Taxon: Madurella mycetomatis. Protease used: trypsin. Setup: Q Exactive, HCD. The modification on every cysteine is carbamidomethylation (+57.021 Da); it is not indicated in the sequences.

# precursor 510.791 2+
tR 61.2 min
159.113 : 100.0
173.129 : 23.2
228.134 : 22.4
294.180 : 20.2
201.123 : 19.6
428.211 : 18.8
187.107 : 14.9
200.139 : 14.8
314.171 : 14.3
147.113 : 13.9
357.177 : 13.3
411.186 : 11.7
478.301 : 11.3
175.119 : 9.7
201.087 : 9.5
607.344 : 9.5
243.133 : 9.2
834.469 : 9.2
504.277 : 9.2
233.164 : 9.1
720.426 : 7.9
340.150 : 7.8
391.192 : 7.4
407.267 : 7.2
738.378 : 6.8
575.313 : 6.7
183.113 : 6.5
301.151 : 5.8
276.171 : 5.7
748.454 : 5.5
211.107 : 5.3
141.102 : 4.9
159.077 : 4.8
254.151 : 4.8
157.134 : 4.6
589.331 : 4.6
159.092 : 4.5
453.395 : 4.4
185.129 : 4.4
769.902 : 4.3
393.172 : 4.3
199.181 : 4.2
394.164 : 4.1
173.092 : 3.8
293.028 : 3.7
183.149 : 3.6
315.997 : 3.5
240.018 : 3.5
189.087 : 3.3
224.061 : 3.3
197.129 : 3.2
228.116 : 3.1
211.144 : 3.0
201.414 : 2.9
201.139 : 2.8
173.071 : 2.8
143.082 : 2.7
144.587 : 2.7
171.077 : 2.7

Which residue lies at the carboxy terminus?
K, that is, lysine.

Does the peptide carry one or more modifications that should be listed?
No modifications to list.

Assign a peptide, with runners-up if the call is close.
* SVNLEALFK | 99%

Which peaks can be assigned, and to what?
147.113,y1 +K
294.180,y2 +F
407.267,y3 +L
478.301,y4 +A
607.344,y5 +E
720.426,y6 +L
834.469,y7 +N
187.107,b2 +SV
301.151,b3 +N
276.171,y2-H2O
589.331,y5-H2O
159.113,a2
314.171,internal LEA
357.177,internal NLE
428.211,internal NLEA

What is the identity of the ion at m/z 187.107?
At m/z 187.107: b2, corresponding to the first 2 residues (SV), charge 1+.

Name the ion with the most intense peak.
The annotation at m/z 159.113 is a2, which stands for the first 2 residues (SV), charge 1+, minus CO.